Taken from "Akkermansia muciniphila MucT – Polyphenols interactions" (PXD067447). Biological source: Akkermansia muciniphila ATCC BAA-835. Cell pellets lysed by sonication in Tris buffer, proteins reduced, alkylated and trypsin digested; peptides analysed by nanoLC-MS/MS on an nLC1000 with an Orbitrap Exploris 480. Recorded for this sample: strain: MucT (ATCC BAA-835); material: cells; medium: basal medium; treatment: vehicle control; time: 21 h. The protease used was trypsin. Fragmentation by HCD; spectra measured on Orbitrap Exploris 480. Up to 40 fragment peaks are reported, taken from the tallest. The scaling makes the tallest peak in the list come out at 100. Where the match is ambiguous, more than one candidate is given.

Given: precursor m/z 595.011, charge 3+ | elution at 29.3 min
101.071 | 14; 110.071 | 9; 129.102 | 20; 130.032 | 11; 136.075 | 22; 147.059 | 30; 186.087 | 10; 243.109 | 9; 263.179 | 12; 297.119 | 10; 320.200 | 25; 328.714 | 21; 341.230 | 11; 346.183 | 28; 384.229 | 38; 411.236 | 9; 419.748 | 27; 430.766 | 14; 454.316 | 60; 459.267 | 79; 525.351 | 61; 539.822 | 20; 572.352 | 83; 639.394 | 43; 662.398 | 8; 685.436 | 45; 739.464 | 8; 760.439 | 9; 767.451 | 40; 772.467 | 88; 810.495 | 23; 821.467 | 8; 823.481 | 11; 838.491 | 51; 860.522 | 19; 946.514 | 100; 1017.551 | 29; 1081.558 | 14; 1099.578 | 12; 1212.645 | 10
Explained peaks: 101.071 is Q immonium, 129.102 is y1-H2O, 136.075 is Y immonium, 430.766 is y7++, 760.439 is b7, 860.522 is y7
Rank 1: GKYIQVAYPVEFLKK
Match probability: 0.60
Alternative assignments: other (prob. 0.40)